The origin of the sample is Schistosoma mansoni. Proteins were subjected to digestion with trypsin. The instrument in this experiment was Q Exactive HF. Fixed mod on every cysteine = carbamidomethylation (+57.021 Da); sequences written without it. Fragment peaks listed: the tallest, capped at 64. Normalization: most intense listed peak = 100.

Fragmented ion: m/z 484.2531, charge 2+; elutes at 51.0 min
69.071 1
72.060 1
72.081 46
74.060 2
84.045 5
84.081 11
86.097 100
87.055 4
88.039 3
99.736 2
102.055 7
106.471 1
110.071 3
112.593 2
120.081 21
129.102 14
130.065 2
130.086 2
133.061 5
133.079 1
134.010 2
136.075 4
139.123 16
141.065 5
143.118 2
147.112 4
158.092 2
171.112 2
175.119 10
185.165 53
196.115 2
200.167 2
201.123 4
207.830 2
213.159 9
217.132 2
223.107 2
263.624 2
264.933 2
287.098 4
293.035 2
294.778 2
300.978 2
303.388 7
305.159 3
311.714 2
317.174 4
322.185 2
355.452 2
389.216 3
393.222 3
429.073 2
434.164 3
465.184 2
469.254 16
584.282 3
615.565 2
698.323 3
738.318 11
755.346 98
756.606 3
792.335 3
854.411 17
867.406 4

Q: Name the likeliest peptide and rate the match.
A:
1) LVGNDFFR [very high]

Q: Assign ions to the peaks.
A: {"imm V": 72.08, "imm L/I": 86.10, "imm N": 87.06, "imm D": 88.04, "imm F": 120.08, "y(1)-NH3": 158.09, "y(1)": 175.12, "a(2)": 185.17, "b(2)": 213.16, "GND internal": 287.10, "y(2)-NH3": 305.16, "y(2)": 322.19, "GNDF internal": 434.16, "y(3)": 469.25, "y(4)": 584.28, "y(5)": 698.32, "y(6)-NH3": 738.32, "y(6)": 755.35, "y(7)": 854.41}